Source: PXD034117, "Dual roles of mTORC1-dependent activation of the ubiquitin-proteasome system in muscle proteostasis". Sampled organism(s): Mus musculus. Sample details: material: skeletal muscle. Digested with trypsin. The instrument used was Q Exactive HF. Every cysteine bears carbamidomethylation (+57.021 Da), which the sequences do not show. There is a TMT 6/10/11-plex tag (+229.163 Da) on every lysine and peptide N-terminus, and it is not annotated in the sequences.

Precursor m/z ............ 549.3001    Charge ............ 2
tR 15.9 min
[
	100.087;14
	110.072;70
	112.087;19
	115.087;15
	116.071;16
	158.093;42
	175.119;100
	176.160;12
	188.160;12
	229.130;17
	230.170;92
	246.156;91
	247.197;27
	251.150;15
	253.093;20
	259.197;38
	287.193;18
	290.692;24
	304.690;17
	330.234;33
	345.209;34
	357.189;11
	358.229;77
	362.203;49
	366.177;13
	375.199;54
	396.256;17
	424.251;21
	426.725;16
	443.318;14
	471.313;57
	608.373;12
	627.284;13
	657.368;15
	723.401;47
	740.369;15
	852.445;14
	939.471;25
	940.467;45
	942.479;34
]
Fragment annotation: y1 (175.12), y2 (246.16), y3 (375.20), y5 (627.28), y6 (740.37), b1 (358.23), b2 (471.31), b3 (608.37), b4 (723.40), b4(2+) (362.20), b5 (852.45), b5(2+) (426.73), y1-NH3 (158.09), y2-NH3 (229.13), y3-H2O (357.19), a1 (330.23), a2 (443.32), internal LH (251.15), internal HD (253.09), internal LHD (366.18), Imm-H (110.07), Imm-R-NH3 (112.09), intact tag (230.17)
Suggested sequence: QLHDEAR (0.99)
Mods: only the fixed ones
Theoretical neutral mass: 1096.5828 Da
Intensity explained: 70%
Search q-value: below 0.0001
From protein: Vinculin (Vcl, Q64727)
Location: 904-910
Neutral mass: 1096.586 Da
Order not fixed by the main ion series: none